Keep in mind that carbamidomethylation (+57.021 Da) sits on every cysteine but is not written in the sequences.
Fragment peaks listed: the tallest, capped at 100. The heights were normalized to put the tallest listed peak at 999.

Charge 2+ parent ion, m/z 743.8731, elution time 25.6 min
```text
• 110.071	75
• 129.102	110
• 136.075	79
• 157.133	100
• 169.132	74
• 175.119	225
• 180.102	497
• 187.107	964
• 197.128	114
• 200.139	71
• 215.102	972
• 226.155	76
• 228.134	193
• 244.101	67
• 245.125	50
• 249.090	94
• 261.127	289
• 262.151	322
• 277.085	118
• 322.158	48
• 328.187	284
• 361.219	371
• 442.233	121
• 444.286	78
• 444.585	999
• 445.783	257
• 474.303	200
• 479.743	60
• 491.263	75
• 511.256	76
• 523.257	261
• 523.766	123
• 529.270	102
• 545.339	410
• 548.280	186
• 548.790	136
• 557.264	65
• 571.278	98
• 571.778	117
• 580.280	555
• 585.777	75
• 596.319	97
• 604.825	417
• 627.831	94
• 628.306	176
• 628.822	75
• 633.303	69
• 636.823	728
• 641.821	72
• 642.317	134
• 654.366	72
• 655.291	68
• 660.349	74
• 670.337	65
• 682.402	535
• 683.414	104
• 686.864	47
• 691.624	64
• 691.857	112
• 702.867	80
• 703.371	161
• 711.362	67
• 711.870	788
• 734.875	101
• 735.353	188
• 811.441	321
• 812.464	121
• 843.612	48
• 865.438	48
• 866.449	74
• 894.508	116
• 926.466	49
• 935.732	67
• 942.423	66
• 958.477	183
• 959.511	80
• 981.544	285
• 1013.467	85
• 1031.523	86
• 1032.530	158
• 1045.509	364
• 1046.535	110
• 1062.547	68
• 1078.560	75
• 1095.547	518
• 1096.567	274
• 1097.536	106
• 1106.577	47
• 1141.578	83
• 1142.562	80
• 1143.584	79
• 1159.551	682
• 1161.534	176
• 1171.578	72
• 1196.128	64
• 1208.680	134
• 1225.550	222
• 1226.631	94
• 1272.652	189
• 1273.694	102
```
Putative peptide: DVINSM[Oxidation]EHAIVSR
Assignment confidence: very strong, 99%
Modified residues: oxidation on M6
Molecular formula: C61H103N19O22S
Precursor error: +4.8 ppm
Explained intensity: 57%
Bonds covered: 11 of 12
From protein: Short-chain dehydrogenase/reductase family 9C member 7 (SDR9C7, Q8NEX9)
Position in protein: 259-271
Species: Homo sapiens
Neutral mass: 1485.732 Da
Marked peaks:
- 175.119: y1
- 262.151: y2
- 361.219: y3
- 474.303: y4
- 545.339: y5
- 682.402: y6
- 811.441: y7
- 958.477: y8
- 479.743: y8++
- 1045.509: y9
- 523.257: y9++
- 1159.551: y10
- 580.280: y10++
- 636.823: y11++
- 215.102: b2
- 328.187: b3
- 442.233: b4
- 245.125: y2-NH3
- 491.263: y9-CH4SO++
- 1095.547: y10-CH4SO
- 548.280: y10-CH4SO++
- 571.278: y10-H2O++
- 604.825: y11-CH4SO++
- 628.306: y11-NH3++
- 511.256: b5-H2O
- 187.107: a2
- 711.870: p-CH4SO++
- 735.353: p-NH3++
- 200.139: internal IN-CO
- 228.134: internal IN
- 249.090: internal M[Oxidation]E-CO
- 277.085: internal M[Oxidation]E
- 110.071: immonium H
- 571.778: y10-H2O++ isotope

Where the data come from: The sample was prepared from Homo sapiens. Digestion: trypsin. Fragmentation = HCD.